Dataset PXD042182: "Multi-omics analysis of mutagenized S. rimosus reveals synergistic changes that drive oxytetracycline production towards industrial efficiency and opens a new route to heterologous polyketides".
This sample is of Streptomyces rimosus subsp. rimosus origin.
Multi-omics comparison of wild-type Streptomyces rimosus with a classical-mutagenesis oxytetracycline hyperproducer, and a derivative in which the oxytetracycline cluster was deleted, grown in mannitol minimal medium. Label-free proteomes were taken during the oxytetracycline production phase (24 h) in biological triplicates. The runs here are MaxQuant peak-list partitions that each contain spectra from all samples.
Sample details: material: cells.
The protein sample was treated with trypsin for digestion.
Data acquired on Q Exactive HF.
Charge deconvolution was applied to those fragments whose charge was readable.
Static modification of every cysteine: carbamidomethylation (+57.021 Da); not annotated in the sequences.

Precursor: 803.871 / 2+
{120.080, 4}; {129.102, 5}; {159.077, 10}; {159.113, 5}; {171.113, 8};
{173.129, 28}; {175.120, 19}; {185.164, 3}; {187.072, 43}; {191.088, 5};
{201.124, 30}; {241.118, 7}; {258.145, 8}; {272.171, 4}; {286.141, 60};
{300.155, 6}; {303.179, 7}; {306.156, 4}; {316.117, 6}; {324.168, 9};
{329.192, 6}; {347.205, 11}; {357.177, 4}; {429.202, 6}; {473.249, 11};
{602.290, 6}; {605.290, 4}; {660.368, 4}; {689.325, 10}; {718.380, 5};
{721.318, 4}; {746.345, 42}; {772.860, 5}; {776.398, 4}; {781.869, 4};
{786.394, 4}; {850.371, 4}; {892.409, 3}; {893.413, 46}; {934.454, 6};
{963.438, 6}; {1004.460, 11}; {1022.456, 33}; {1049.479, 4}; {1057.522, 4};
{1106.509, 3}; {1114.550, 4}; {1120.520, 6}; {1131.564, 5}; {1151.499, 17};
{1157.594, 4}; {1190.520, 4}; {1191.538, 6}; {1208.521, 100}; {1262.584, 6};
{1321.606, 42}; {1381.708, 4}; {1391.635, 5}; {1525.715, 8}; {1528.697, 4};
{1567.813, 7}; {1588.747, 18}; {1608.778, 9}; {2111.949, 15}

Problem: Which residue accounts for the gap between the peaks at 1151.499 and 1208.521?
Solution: The gap amounts to 57.022; the matching residue is glycine (G) at residue mass 57.021.

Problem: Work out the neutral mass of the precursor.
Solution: The expression (m/z − 1.00728) × 2 evaluates to 1605.727 Da.

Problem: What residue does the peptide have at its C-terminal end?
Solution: R, that is, arginine.

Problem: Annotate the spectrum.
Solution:
  1208.52 y(12)
  286.14 b(3)
  893.41 y(9)
  187.07 b(2)
  746.35 y(8)
  1321.61 y(13)
  1022.46 y(10)
  175.12 y(1)
  1151.50 y(11)
  473.25 y(5)
  159.08 a(2)
  689.33 y(7)
  258.15 a(3)
  171.11 int. AV
  329.19 y(3)
  316.12 int. GEE
  429.20 int. LGEE
  300.16 int. LGE
  602.29 y(6)
  272.17 y(2)
  120.08 imm F
  1190.52 y(12)-H2O

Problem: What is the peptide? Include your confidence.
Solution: DAVLGEEFGSEGSGPR, probability 0.99